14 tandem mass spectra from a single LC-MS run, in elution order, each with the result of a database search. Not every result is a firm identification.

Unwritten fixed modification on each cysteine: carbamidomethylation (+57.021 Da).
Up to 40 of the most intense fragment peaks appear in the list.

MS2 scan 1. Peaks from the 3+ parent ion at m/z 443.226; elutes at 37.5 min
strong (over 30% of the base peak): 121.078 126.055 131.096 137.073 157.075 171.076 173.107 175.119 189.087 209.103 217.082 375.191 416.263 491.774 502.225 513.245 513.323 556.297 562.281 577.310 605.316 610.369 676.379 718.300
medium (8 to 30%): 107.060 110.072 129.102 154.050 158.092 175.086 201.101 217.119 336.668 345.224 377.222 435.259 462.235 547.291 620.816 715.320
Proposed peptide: SEETRDPPAAVR
ID confidence: 99%
Theoretical neutral mass: 1326.6528 Da; Explained intensity: 40%; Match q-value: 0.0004
Assigned peaks: 175.119 -> y1, 345.224 -> y3, 416.263 -> y4, 610.369 -> y6, 491.774 -> y9^2, 556.297 -> y10^2, 620.816 -> y11^2, 217.082 -> b2, 718.300 -> b6, 158.092 -> y1-17, 547.291 -> y10-18^2, 189.087 -> a2, 502.225 -> internal ETRD

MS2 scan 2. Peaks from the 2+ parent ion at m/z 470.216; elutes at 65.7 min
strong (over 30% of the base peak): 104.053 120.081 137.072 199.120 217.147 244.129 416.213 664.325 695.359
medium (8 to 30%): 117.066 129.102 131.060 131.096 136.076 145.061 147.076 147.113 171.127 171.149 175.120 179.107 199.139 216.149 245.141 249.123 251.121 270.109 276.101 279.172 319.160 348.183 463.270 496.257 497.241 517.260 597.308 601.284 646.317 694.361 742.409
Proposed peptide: SGMFTPGDK
ID confidence: 99%
Theoretical neutral mass: 938.4168 Da; Explained intensity: 45%; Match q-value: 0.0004
Assigned peaks: 147.113 -> y1, 319.160 -> y3, 416.213 -> y4, 517.260 -> y5, 664.325 -> y6, 145.061 -> b2, 276.101 -> b3, 129.102 -> y1-18, 244.129 -> y2-18, 646.317 -> y6-18, 117.066 -> a2, 249.123 -> internal FT, 270.109 -> internal PGD, 104.053 -> M immonium, 120.081 -> F immonium

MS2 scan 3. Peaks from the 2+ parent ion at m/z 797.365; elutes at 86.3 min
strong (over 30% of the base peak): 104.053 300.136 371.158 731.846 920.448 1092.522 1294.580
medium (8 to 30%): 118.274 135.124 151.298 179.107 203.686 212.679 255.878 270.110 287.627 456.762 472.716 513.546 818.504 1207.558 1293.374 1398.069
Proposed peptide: MPASDTAPTSEYAPR
ID confidence: 90%
Theoretical neutral mass: 1592.7141 Da; Explained intensity: 47%; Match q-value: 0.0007
Assigned peaks: 920.448 -> y8, 1092.522 -> y10, 1207.558 -> y11, 1294.580 -> y12, 731.846 -> y14^2, 300.136 -> b3, 104.053 -> M immonium

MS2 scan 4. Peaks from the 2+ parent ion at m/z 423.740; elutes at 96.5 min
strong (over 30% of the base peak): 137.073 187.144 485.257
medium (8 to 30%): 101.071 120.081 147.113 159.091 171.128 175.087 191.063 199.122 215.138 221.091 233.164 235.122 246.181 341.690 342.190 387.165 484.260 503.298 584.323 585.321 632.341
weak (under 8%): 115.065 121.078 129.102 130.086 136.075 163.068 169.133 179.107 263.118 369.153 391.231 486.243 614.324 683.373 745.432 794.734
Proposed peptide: TLEAWVK
ID confidence: 98%
Theoretical neutral mass: 845.4647 Da; Explained intensity: 40%; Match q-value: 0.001
Assigned peaks: 147.113 -> y1, 246.181 -> y2, 503.298 -> y4, 632.341 -> y5, 745.432 -> y6, 215.138 -> b2, 129.102 -> y1-18, 130.086 -> y1-17, 614.324 -> y5-18, 187.144 -> a2, 369.153 -> internal EAW-18, 387.165 -> internal EAW, 159.091 -> W immonium

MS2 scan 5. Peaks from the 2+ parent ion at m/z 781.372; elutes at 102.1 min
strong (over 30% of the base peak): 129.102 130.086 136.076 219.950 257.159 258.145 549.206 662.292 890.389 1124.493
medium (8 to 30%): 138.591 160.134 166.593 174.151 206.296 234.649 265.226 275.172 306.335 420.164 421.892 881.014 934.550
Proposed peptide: [Gln->pyro-Glu]-QGNHEIVEYAYQK
ID confidence: 99%
Theoretical neutral mass: 1560.7209 Da; Explained intensity: 60%; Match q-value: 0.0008
Assigned peaks: 275.172 -> y2, 420.164 -> b4, 549.206 -> b5, 662.292 -> b6, 890.389 -> b8, 1124.493 -> b10, 129.102 -> y1-18, 130.086 -> y1-17, 258.145 -> y2-17, 136.076 -> Y immonium

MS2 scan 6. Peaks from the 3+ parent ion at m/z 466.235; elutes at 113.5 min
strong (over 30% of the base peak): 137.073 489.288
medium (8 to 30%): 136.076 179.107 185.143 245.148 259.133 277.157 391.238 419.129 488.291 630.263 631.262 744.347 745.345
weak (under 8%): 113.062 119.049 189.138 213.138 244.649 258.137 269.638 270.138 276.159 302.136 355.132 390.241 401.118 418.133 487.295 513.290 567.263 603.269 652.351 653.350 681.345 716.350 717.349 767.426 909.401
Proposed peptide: AATESDVAYWRK
ID confidence: 25%
Other candidates: something else (75%)
Assigned peaks: 489.288 -> y3, 245.148 -> y3^2, 652.351 -> y4, 745.345 -> b8, 302.136 -> internal ATE, 136.076 -> Y immonium

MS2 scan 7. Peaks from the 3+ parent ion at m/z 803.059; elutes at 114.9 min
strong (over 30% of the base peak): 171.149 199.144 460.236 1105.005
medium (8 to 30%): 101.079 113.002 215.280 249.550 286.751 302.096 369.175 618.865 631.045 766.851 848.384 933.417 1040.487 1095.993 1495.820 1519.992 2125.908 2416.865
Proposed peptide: VVEGDLVYDKDLQGTDEAPESK
ID confidence: 90%
Theoretical neutral mass: 2406.1438 Da; Explained intensity: 64%; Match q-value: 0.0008
Assigned peaks: 460.236 -> y4, 933.417 -> y9, 766.851 -> y14^2, 848.384 -> y15^2, 1040.487 -> y19^2, 1105.005 -> y20^2, 199.144 -> b2, 1095.993 -> y20-18^2, 171.149 -> a2, 302.096 -> internal EGD

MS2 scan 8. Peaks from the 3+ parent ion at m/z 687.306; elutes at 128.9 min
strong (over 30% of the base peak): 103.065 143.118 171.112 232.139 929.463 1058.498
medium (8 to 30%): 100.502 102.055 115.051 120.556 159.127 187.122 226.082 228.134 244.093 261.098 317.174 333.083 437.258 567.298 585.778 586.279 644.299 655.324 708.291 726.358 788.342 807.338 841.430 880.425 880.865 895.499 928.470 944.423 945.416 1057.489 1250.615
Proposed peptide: AVENAGCDWIHVDVM[Oxidation]DGR
ID confidence: 90%
Theoretical neutral mass: 2058.8888 Da; Explained intensity: 43%; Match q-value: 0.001
Assigned peaks: 232.139 -> y2, 708.291 -> y6, 944.423 -> y8, 1057.489 -> y9, 788.342 -> y13^2, 880.865 -> y15^2, 945.416 -> y16^2, 171.112 -> b2, 644.299 -> y6-64, 880.425 -> y8-64, 143.118 -> a2, 333.083 -> internal GCD, 102.055 -> E immonium

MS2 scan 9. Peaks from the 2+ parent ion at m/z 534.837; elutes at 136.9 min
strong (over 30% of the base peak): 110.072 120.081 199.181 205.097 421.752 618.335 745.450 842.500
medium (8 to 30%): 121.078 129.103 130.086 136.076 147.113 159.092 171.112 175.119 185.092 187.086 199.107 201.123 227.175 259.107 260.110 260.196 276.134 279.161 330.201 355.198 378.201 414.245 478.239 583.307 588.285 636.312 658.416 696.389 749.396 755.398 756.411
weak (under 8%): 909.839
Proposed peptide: ILPSGLVELK
ID confidence: 99%
Theoretical neutral mass: 1067.6590 Da; Explained intensity: 48%; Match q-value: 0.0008
Assigned peaks: 147.113 -> y1, 260.196 -> y2, 658.416 -> y6, 745.450 -> y7, 842.500 -> y8, 421.752 -> y8^2, 227.175 -> b2, 129.103 -> y1-18, 130.086 -> y1-17, 199.181 -> a2, 171.112 -> internal GL, 185.092 -> internal PS, 355.198 -> internal LPSG, 583.307 -> internal PSGLVE

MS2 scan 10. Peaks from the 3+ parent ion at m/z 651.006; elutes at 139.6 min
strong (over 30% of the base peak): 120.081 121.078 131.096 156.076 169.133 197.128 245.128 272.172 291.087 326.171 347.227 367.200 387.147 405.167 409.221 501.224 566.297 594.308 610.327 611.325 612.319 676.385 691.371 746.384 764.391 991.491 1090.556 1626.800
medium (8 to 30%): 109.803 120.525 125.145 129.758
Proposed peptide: LHLDSPTPVEDAESIVTK
ID confidence: 90%
Theoretical neutral mass: 1949.9946 Da; Explained intensity: 32%; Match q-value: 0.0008
Assigned peaks: 347.227 -> y3, 676.385 -> y6, 991.491 -> y9, 1090.556 -> y10, 594.308 -> y11^2, 566.297 -> b5, 764.391 -> b7, 746.384 -> b7-18, 326.171 -> internal PVE

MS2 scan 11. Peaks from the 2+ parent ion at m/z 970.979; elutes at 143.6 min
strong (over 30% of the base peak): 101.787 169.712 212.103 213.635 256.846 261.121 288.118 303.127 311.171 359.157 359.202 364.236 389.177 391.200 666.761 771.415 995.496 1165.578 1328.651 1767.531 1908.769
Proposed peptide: TSNPNVYAVGDIATFPM[Oxidation]K
ID confidence: 90%
Theoretical neutral mass: 1939.9350 Da; Explained intensity: 33%; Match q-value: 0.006
Assigned peaks: 391.200 -> y3, 995.496 -> y9, 1165.578 -> y11, 1328.651 -> y12, 303.127 -> b3, 311.171 -> internal PNV

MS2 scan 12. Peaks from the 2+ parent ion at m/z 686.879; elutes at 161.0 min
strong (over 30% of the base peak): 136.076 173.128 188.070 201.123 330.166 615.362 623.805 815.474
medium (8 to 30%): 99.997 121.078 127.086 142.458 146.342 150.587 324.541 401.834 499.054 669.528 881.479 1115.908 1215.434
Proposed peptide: SIEIDSLPPFVR
ID confidence: 90%
Theoretical neutral mass: 1371.7398 Da; Explained intensity: 40%; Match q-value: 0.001
Assigned peaks: 615.362 -> y5, 815.474 -> y7, 201.123 -> b2, 330.166 -> b3, 173.128 -> a2

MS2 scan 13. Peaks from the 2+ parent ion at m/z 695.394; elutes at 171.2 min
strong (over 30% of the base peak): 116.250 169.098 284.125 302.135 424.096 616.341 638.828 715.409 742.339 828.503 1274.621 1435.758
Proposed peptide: DSVLFLVDGAVVR
ID confidence: 90%
Theoretical neutral mass: 1388.7664 Da; Explained intensity: 51%; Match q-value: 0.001
Assigned peaks: 616.341 -> y6, 715.409 -> y7, 828.503 -> y8, 302.135 -> b3, 284.125 -> b3-18

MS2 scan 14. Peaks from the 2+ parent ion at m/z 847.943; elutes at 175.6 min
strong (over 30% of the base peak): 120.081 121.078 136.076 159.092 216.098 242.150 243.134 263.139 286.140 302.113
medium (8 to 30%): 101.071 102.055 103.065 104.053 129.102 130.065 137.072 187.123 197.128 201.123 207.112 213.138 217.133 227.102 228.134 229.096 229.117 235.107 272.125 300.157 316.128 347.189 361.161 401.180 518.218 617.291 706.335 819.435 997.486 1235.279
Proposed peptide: AYAETVALLGEVMSQL
ID confidence: 90%
Theoretical neutral mass: 1693.8597 Da; Explained intensity: 35%; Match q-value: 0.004
Assigned peaks: 347.189 -> y3, 235.107 -> b2, 706.335 -> b7, 819.435 -> b8, 242.150 -> y2-18, 243.134 -> y2-17, 518.218 -> b5-18, 617.291 -> b6-18, 207.112 -> a2, 286.140 -> internal GEV, 300.157 -> internal LGE, 101.071 -> Q immonium, 102.055 -> E immonium, 104.053 -> M immonium, 136.076 -> Y immonium

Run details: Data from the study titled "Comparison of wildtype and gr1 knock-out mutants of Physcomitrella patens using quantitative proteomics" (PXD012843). Derived from Physcomitrium patens. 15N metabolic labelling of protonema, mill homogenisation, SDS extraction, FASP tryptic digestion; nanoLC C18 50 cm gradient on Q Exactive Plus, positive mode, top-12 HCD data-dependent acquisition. Sample details: material: protonema; treatment: low light; mixed genotypes: wild type background (plastid roGFP2 sensor line) and gr1 knockout. The enzyme used for digestion was trypsin. Fragmentation = HCD.